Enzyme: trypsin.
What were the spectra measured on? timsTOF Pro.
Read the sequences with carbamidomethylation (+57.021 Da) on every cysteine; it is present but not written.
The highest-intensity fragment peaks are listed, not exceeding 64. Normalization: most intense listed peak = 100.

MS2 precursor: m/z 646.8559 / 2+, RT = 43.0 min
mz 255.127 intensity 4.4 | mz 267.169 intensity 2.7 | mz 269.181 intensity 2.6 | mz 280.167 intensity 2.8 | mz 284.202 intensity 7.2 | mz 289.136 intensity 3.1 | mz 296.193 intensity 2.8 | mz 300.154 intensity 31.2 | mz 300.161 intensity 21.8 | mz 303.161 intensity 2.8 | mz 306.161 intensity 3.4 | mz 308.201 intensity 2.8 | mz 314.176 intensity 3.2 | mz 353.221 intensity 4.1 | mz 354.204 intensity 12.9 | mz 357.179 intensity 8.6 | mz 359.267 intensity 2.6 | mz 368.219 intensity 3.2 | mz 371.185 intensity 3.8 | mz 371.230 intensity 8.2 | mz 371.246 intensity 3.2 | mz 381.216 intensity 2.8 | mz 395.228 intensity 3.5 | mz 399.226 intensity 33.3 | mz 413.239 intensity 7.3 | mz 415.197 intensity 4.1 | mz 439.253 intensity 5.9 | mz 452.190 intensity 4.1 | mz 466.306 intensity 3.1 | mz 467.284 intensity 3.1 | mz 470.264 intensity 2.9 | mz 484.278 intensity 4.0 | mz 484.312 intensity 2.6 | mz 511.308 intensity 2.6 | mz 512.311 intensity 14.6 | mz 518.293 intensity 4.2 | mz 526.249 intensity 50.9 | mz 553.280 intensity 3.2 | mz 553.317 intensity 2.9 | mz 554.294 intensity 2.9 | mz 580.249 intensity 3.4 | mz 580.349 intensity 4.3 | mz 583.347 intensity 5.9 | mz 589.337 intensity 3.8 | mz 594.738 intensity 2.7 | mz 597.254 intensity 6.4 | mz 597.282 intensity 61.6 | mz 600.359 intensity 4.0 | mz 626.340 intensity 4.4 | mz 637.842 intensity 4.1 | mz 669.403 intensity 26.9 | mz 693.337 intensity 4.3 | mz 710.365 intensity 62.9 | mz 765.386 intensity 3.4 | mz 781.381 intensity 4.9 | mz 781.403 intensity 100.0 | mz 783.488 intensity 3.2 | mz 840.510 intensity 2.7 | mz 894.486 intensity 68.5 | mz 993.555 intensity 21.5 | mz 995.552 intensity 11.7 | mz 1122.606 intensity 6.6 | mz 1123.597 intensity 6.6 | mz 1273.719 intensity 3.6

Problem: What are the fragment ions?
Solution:
- y(2) +MR, 306.161
- y(4) +GY, 526.249
- y(5) +A, 597.282
- y(6) +L, 710.365
- y(7) +A, 781.403
- y(8) +I, 894.486
- y(9) +V, 993.555
- y(10) +E, 1122.606
- b(3) +GIE, 300.154
- b(4) +V, 399.226
- b(5) +I, 512.311
- b(6) +A, 583.347
- y(2)-NH3, 289.136
- y(3)-NH3, 452.190
- y(5)-NH3, 580.249
- y(6)-NH3, 693.337
- b(4)-H2O, 381.216
- a(4), 371.230
- a(5), 484.312
- precursor-H2O++, 637.842
- internal EVIA, 413.239

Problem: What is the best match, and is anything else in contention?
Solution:
1. GIEVIALAGYMR (very high)

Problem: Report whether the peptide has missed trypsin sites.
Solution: None present.